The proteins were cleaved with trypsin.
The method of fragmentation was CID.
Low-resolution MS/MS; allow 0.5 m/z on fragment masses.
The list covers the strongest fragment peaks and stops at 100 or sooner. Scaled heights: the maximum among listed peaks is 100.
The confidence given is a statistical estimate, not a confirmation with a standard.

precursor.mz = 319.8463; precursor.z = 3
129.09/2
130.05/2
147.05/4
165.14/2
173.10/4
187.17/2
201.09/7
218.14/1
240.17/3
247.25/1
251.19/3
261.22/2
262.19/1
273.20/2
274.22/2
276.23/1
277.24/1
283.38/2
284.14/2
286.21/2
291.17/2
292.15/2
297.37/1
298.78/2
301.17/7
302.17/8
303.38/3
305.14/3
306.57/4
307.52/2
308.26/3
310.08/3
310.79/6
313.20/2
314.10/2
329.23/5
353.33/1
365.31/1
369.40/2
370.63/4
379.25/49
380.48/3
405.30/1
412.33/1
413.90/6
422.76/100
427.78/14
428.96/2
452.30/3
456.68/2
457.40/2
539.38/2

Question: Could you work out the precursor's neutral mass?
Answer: 956.517 Da, from (m/z − 1.00728) × 3.

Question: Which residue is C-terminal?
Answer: R (arginine).

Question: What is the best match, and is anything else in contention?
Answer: ISWNKPGR
Probability correct: 0.99

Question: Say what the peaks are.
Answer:
* 422.76 = y(7)^2+
* 379.25 = y(6)^2+
* 201.09 = b(2)
* 329.23 = y(3)
* 173.10 = a(2)
* 286.21 = y(5)^2+